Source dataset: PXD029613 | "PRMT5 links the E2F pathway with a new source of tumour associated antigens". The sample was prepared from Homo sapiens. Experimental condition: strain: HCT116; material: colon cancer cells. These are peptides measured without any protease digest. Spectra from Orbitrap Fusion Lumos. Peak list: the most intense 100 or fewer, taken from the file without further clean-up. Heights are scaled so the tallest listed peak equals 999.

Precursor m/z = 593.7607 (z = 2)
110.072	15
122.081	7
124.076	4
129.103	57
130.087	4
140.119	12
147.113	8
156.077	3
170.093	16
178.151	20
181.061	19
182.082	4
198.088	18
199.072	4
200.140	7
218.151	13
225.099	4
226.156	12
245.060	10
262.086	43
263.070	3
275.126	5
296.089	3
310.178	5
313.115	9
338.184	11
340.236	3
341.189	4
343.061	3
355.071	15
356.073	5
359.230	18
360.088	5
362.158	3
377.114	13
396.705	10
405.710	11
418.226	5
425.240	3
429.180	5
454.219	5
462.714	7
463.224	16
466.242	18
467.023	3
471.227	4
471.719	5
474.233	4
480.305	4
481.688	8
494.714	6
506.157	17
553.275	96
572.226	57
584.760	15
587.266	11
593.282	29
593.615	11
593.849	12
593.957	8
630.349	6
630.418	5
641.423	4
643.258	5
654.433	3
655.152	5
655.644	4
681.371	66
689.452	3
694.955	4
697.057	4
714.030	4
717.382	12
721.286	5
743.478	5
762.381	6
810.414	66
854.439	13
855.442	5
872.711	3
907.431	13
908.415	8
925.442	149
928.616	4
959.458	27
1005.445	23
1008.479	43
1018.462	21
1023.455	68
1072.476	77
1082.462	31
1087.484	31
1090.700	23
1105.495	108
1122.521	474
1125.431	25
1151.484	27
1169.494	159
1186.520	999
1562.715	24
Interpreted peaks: 182.08 (y1 +Y), 338.18 (y2 +R), 466.24 (y3 +Q), 553.28 (y4 +S), 681.37 (y5 +K), 341.19 (y5(2+)), 810.41 (y6 +E), 405.71 (y6(2+)), 925.44 (y7 +D), 463.22 (y7(2+)), 1072.48 (y8 +M[Oxidation]), 262.09 (b2 +NM[Oxidation]), 377.11 (b3 +D), 506.16 (b4 +E), 721.29 (b6 +KS), 1005.45 (b8 +QR), 396.71 (y6-18(2+)), 907.43 (y7-18), 908.42 (y7-17), 454.22 (y7-18(2+)), 1008.48 (y8-64), 198.09 (b2-64), 245.06 (b2-17), 313.12 (b3-64), 360.09 (b3-17), 494.71 (b8-17(2+)), 584.76 (parent-18(2+)), 1186.52 (parent)
Suggested sequence: NM[Oxidation]DEKSQRY
Assignment confidence: 0.99
Next best: -
Calculated mass: 1185.5084 Da | Precursor mass error: -1.3 ppm | Explained intensity: 53% | Bonds covered: 8 of 8 | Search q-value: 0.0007 | Observed mass: 1185.507 Da